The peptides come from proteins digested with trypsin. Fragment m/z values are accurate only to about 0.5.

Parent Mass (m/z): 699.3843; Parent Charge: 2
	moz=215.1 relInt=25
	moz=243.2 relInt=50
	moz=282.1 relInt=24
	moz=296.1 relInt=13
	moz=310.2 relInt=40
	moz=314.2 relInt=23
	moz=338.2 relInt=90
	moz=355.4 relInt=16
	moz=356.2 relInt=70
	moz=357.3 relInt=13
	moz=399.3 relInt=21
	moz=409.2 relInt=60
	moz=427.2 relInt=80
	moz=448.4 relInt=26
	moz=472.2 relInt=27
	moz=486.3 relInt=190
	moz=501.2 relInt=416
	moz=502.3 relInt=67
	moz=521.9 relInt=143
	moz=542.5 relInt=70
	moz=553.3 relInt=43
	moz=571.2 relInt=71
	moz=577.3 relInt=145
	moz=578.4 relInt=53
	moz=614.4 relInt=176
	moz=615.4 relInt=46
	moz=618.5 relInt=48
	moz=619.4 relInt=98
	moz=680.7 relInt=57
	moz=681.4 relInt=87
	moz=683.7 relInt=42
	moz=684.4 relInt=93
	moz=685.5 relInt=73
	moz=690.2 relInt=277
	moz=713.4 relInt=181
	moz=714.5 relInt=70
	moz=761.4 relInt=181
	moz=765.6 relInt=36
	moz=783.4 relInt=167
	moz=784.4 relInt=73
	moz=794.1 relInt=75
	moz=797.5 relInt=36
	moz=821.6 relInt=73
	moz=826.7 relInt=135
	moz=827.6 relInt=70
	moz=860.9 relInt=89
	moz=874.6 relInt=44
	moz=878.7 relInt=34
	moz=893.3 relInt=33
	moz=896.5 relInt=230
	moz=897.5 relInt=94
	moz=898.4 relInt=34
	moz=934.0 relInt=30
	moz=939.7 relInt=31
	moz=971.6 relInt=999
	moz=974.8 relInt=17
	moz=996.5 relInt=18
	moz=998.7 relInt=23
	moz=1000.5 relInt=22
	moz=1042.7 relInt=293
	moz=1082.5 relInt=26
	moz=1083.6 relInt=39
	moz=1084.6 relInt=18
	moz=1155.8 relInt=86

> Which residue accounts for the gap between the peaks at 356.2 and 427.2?
The difference is 71.0, which corresponds to alanine (A), residue mass 71.0.

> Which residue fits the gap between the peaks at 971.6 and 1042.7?
Gap of 71.1 observed, consistent with residue mass 71.0 for alanine (A).

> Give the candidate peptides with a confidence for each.
ELIAPIAIEDGTR
Assignment confidence: very strong, 99%

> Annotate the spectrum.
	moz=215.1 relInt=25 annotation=a2
	moz=243.2 relInt=50 annotation=b2
	moz=282.1 relInt=24 annotation=?
	moz=296.1 relInt=13 annotation=?
	moz=310.2 relInt=40 annotation=?
	moz=314.2 relInt=23 annotation=?
	moz=338.2 relInt=90 annotation=b3-H2O
	moz=355.4 relInt=16 annotation=?
	moz=356.2 relInt=70 annotation=b3
	moz=357.3 relInt=13 annotation=b3 isotope
	moz=399.3 relInt=21 annotation=a4
	moz=409.2 relInt=60 annotation=b4-H2O
	moz=427.2 relInt=80 annotation=b4
	moz=448.4 relInt=26 annotation=y4
	moz=472.2 relInt=27 annotation=?
	moz=486.3 relInt=190 annotation=y9^2
	moz=501.2 relInt=416 annotation=?
	moz=502.3 relInt=67 annotation=?
	moz=521.9 relInt=143 annotation=y10^2
	moz=542.5 relInt=70 annotation=?
	moz=553.3 relInt=43 annotation=?
	moz=571.2 relInt=71 annotation=?
	moz=577.3 relInt=145 annotation=y5
	moz=578.4 relInt=53 annotation=?
	moz=614.4 relInt=176 annotation=?
	moz=615.4 relInt=46 annotation=?
	moz=618.5 relInt=48 annotation=?
	moz=619.4 relInt=98 annotation=b6-H2O
	moz=680.7 relInt=57 annotation=?
	moz=681.4 relInt=87 annotation=?
	moz=683.7 relInt=42 annotation=?
	moz=684.4 relInt=93 annotation=?
	moz=685.5 relInt=73 annotation=?
	moz=690.2 relInt=277 annotation=?
	moz=713.4 relInt=181 annotation=?
	moz=714.5 relInt=70 annotation=?
	moz=761.4 relInt=181 annotation=y7
	moz=765.6 relInt=36 annotation=?
	moz=783.4 relInt=167 annotation=?
	moz=784.4 relInt=73 annotation=?
	moz=794.1 relInt=75 annotation=?
	moz=797.5 relInt=36 annotation=?
	moz=821.6 relInt=73 annotation=b8
	moz=826.7 relInt=135 annotation=?
	moz=827.6 relInt=70 annotation=?
	moz=860.9 relInt=89 annotation=?
	moz=874.6 relInt=44 annotation=y8
	moz=878.7 relInt=34 annotation=?
	moz=893.3 relInt=33 annotation=?
	moz=896.5 relInt=230 annotation=?
	moz=897.5 relInt=94 annotation=?
	moz=898.4 relInt=34 annotation=?
	moz=934.0 relInt=30 annotation=?
	moz=939.7 relInt=31 annotation=?
	moz=971.6 relInt=999 annotation=y9
	moz=974.8 relInt=17 annotation=?
	moz=996.5 relInt=18 annotation=?
	moz=998.7 relInt=23 annotation=?
	moz=1000.5 relInt=22 annotation=?
	moz=1042.7 relInt=293 annotation=y10
	moz=1082.5 relInt=26 annotation=?
	moz=1083.6 relInt=39 annotation=?
	moz=1084.6 relInt=18 annotation=?
	moz=1155.8 relInt=86 annotation=y11

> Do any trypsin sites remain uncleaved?
No, none.

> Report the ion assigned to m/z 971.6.
The signal at m/z 971.6 is annotated y9: the last 9 residues (PIAIEDGTR), charge 1+.

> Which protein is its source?
Elongation factor Tu (tuf, A6QEK0), residues 362 to 374.

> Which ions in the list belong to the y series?
y4, y5, y7, y8, y9, y10 and y11.